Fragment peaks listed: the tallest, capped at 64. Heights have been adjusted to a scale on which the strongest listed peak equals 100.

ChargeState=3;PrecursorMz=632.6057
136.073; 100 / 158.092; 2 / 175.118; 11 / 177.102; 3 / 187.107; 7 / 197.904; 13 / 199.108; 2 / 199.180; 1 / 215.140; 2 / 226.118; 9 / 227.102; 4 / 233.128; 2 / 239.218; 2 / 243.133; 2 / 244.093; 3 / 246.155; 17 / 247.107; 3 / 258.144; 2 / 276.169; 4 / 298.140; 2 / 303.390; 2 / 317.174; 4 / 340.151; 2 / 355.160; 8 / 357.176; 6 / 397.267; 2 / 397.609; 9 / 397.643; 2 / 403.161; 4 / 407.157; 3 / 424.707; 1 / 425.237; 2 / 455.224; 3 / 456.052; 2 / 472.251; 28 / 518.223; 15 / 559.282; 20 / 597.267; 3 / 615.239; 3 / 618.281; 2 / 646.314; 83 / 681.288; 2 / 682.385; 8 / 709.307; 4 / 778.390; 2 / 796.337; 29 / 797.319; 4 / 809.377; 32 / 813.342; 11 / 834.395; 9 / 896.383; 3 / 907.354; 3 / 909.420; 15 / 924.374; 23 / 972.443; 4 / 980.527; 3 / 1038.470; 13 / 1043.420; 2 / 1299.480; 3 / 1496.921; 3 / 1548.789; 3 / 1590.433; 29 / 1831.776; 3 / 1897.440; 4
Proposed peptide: YPQEYDQYYSSPEAR 0.99
Chemical formula: C85H114N20O30
Calculated mass: 1894.8010 Da
Precursor error: -3.0 ppm
Explained intensity: 61%
Bond coverage: 9 of 14
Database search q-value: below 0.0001
Measured neutral mass: 1894.795 Da
Ions assigned: y1 +R at 175.12 | y2 +A at 246.16 | y4 +PE at 472.25 | y5 +S at 559.28 | y6 +S at 646.31 | y7 +Y at 809.38 | y8 +Y at 972.44 | b4 at 518.22 | b5 +Y at 681.29 | b7 +DQ at 924.37 | y1-NH3 at 158.09 | y4-NH3 at 455.22 | a2 at 233.13 | int PE-CO at 199.11 | int PQ at 226.12 | int PE at 227.10 | int DQ at 244.09 | int PEA at 298.14 | int PQE at 355.16 | int YDQ at 407.16 | immonium Y at 136.07
Further peaks fit a co-eluting peptide: LNELSSC(cam)WTR (2+, m/z 633.30): b3 at 357.18 | y5 at 709.31 | y6 at 796.34 | y7 at 909.42 | y8 at 1038.47

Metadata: Origin (species): Schistosoma mansoni. Sample conditions: material: esophageal fragment of adult worm; time: adult, 45 days after mouse infection. The protease used was trypsin. Instrument: Q Exactive HF.